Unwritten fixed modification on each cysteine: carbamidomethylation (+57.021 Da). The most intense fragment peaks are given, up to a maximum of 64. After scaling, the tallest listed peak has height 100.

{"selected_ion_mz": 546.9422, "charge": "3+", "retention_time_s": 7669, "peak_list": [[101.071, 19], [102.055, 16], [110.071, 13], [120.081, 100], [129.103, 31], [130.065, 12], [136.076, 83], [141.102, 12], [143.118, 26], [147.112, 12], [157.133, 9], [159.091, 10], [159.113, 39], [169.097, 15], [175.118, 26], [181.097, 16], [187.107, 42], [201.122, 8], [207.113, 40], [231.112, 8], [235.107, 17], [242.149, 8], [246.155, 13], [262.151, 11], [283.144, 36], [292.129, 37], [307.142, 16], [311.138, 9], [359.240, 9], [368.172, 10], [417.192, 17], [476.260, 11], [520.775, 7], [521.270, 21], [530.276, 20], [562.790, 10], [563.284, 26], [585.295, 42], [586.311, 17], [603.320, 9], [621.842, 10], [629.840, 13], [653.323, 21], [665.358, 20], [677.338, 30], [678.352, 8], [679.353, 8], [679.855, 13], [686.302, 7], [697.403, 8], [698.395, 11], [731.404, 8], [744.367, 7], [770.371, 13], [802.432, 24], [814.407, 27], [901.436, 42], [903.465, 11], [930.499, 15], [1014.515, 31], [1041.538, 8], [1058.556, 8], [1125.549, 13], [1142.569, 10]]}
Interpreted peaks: no ion series assigned
First choice: none found
Neutral mass: 1637.805 Da

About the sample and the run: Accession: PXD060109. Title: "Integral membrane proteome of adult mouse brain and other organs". The sample was sourced from Mus musculus. Recorded for this sample: genotype: wild type; material: heart; extract: integral membrane fraction (carbonate-extracted); time: adult. The peptides come from proteins digested with trypsin.